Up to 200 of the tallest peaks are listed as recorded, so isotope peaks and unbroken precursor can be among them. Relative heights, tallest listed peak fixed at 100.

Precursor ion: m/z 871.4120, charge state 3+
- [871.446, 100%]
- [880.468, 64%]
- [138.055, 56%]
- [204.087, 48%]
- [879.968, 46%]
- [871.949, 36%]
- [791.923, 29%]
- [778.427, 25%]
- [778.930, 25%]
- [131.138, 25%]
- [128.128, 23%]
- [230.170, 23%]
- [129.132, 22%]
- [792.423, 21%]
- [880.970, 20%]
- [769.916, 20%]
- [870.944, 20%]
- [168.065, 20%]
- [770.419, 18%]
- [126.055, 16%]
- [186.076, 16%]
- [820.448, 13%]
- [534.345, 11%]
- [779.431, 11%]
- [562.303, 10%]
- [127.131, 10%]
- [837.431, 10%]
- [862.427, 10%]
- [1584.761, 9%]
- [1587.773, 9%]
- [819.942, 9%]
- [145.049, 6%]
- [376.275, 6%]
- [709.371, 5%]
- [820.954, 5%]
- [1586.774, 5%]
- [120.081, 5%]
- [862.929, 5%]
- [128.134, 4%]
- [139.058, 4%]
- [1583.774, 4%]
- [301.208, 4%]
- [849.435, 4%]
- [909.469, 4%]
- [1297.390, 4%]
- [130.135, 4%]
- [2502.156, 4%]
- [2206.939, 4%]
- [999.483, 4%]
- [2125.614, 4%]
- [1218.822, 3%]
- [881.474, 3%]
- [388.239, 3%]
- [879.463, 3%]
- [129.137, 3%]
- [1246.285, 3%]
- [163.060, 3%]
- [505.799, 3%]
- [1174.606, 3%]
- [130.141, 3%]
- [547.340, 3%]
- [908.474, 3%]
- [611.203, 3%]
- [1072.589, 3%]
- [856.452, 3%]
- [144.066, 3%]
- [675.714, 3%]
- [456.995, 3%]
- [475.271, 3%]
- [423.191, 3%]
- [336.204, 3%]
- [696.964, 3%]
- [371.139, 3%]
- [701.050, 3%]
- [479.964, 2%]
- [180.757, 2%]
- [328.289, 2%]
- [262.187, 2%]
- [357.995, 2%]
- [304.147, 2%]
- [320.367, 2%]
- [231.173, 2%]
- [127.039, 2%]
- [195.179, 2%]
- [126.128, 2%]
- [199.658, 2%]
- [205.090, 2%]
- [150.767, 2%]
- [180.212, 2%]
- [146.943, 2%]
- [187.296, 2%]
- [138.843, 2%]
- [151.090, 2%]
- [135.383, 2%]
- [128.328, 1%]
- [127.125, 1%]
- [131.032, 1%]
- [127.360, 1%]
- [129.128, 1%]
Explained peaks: 376.275 -> y1 +K[+229.1629], 534.345 -> y3 +GT, 301.208 -> b1 +[+229.1629]-A, 388.239 -> b2 +S, 475.271 -> b3 +S, 562.303 -> b4 +S, 709.371 -> b5 +F, 837.431 -> b6 +Q, 908.474 -> b7 +A, 880.468 -> a7, 138.055 -> HexNAc fragment oxonium, 144.066 -> HexNAc fragment oxonium, 168.065 -> HexNAc-2H2O oxonium, 186.076 -> HexNAc-H2O oxonium, 204.087 -> HexNAc oxonium, 778.427 -> Y0(2+), 879.968 -> Y1(2+), 120.081 -> imm(F), 230.170 -> intact tag, 126.128 -> reporter ion, 127.125 -> reporter ion, 127.131 -> reporter ion, 128.128 -> reporter ion, 128.134 -> reporter ion, 129.128 -> reporter ion, 129.132 -> reporter ion, 129.137 -> reporter ion, 130.135 -> reporter ion, 130.141 -> reporter ion, 131.138 -> reporter ion, 139.058 -> HexNAc fragment oxonium isotope, 205.090 -> HexNAc oxonium isotope, 231.173 -> intact tag isotope, 778.930 -> Y0(2+) isotope, 779.431 -> Y0(2+) 2nd isotope, 881.474 -> a7 isotope, 909.469 -> b7 isotope
Proposed peptides:
#1 [+229.1629]-ASSSFQAN[+1054.3700]GTK[+229.1629] isolated at M+2 (90%)
Formula: C101[13C]8H178N18[15N]2O52
Bond coverage: 9 of 10
Protein match: Napsin-A (NAPSA, O96009)
Precursor neutral mass: 2611.214 Da (M+2 peak)
Order taken from the database: G9-T10

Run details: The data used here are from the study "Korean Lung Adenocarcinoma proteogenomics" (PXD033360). The sample derives from Homo sapiens. Conditions of this sample: material: lung tissue; clinical group: never-smoker lung adenocarcinoma without EGFR or ALK alteration; extract: tryptic peptides, high-pH reversed-phase fraction, global proteome; fraction: 16. For digestion, trypsin was used. Spectra from Q Exactive, fragmentation method HCD.